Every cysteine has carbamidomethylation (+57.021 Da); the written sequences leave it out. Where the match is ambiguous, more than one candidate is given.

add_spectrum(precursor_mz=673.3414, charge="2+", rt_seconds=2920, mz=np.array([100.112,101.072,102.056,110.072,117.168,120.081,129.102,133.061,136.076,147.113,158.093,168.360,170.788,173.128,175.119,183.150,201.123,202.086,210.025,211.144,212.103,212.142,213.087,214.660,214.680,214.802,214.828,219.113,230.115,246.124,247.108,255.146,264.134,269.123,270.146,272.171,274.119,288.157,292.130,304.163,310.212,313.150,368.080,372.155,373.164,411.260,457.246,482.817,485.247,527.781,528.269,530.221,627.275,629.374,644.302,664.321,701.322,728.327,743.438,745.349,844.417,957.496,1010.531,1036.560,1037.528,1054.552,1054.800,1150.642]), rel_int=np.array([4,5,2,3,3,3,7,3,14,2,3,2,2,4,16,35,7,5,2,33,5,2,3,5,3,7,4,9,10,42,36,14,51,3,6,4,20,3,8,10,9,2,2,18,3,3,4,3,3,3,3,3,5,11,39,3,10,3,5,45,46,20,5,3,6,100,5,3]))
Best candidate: QYPLVTPNEER
Match probability: 99%
PTMs: none
Theoretical neutral mass: 1344.6674 Da
Bond coverage: 7 of 10
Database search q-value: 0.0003
Observed mass: 1344.668 Da
Stretches of unproven order: Q1-Y2, P7-E9
Fragment matches:
101.072: a1
102.056: E immonium
136.076: Y immonium
158.093: y1-NH3
173.128: internal VT-CO
175.119: y1
183.150: internal PL-CO
201.123: internal VT
211.144: internal PL
212.103: internal PN
264.134: a2
274.119: b2-H2O
292.130: b2
304.163: y2
310.212: internal PLV
313.150: internal TPN
372.155: b3-NH3
411.260: internal PLVT
527.781: y9^2
530.221: y4-NH3
627.275: y5-NH3
644.302: y5
728.327: y6-NH3
745.349: y6
844.417: y7
957.496: y8
1037.528: y9-NH3
1054.552: y9

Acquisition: Species listed for the study: Bos taurus and Mus musculus. Recorded for this sample: material: retina serial section; section number: 4. Digest: trypsin. Peptides were fragmented with HCD and the spectra were recorded on Q Exactive HF.